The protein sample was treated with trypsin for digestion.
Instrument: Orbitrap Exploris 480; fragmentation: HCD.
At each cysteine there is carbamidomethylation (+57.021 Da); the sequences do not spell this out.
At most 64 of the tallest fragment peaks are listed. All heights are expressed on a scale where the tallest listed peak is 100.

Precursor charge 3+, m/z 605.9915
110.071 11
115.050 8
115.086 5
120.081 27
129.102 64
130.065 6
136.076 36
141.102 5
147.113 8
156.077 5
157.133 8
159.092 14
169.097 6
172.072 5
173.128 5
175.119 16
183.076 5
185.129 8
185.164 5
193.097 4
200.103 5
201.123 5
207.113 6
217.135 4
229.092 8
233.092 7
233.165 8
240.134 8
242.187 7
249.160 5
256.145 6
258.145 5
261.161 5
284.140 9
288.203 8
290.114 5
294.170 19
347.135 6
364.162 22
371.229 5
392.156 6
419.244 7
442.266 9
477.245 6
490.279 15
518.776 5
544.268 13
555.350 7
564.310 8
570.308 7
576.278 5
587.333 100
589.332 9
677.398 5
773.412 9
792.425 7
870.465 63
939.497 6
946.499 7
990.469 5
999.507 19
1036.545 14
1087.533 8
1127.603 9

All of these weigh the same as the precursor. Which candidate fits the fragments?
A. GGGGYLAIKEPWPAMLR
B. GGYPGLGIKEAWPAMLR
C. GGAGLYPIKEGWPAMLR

It is A, GGGGYLAIKEPWPAMLR.

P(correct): 99%
What each peak is: y5 at 587.333; y7 at 870.465; imm. Y at 136.076; a5 at 364.162; y5++ at 294.170; y8 at 999.507; y1 at 175.119; y4 at 490.279; imm. W at 159.092; int PW at 284.140; y9 at 1127.603; int AIKE at 442.266; y6 at 773.412; int LA-CO at 157.133; y2 at 288.203; b4 at 229.092; int KE-H2O at 240.134; y9++ at 564.310; int LA at 185.129; b2 at 115.050; int IK at 242.187; y5-NH3 at 570.308; b10 at 946.499; y3 at 419.244; b5 at 392.156; int PA at 169.097; int PW-CO at 256.145; b3 at 172.072; int KE at 258.145; int PA-CO at 141.102; int IKE at 371.229; b7 at 576.278